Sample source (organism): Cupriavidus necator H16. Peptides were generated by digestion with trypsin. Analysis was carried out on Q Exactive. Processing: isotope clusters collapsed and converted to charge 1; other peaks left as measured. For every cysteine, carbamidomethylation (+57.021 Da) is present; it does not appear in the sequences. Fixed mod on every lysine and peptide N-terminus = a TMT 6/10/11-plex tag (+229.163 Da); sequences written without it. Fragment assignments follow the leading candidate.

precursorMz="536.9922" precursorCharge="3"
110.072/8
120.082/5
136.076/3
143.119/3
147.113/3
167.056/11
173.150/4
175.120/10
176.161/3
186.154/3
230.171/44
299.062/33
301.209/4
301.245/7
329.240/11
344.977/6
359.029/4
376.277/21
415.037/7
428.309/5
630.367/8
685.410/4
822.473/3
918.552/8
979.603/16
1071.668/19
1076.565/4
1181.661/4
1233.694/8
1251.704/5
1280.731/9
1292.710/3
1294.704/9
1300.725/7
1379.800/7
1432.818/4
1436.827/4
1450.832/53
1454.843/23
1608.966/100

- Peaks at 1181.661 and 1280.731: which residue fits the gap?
  A residue mass of 99.068, that of valine (V), matches the observed gap of 99.070.

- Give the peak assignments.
  y1+: 376.277
y4+: 979.603
y6+: 1181.661
y7+: 1280.731
b1+: 329.240
b2+: 428.309
b4+: 630.367
b7+: 1233.694
a1+: 301.245
precursor+: 1608.966
cleaved tag: 230.171

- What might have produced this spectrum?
  1. VVSDKMDK | very high

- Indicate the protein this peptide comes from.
  Small ribosomal subunit protein uS17 (rpsQ, Q0K628), residues 19 to 26.

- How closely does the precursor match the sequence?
  The error is +1.4 ppm relative to the theoretical m/z of 536.9914.

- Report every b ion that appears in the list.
  b1, b2, b4 and b7.